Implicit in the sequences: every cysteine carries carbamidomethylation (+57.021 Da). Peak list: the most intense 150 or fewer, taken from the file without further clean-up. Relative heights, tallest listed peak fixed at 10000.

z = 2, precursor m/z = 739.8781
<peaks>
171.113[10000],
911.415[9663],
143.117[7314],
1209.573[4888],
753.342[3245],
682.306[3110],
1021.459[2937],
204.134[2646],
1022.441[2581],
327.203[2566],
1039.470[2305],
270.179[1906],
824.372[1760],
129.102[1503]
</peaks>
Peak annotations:
* 204.134 = y2+ +GK
* 682.306 = y6+
* 753.342 = y7+ +A
* 824.372 = y8+ +A
* 911.415 = y9+ +S
* 1039.470 = y10+ +Q
* 1209.573 = y12+ +GL
* 171.113 = b2+ +AV
* 270.179 = b3+ +V
* 327.203 = b4+ +G
* 129.102 = y1-H2O+
* 1021.459 = y10-H2O+
* 1022.441 = y10-NH3+
* 143.117 = a2+
Suggested sequence: AVVGLQSAAGYEEGK
Conf.: high, 99%
Calculated mass: 1477.7413 Da; Precursor error: +0.3 ppm; Share of listed intensity explained: 100%; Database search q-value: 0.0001; Observed mass: 1477.742 Da; Order taken from the database: A1-V2, G10-E13, G14-K15

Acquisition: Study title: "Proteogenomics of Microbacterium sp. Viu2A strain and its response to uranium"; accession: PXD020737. The biological source of the sample is Microbacterium sp. Shotgun proteomics of the bacterium Microbacterium sp. Viu2A exposed to 10 µM uranyl nitrate versus an unexposed control. Cells were sampled 30 min, 4 h and 24 h after exposure, and proteins were identified against a database derived from the strain's complete genome. Sample conditions: strain: Viu2A. Digested with trypsin. Spectra were acquired on Q Exactive HF.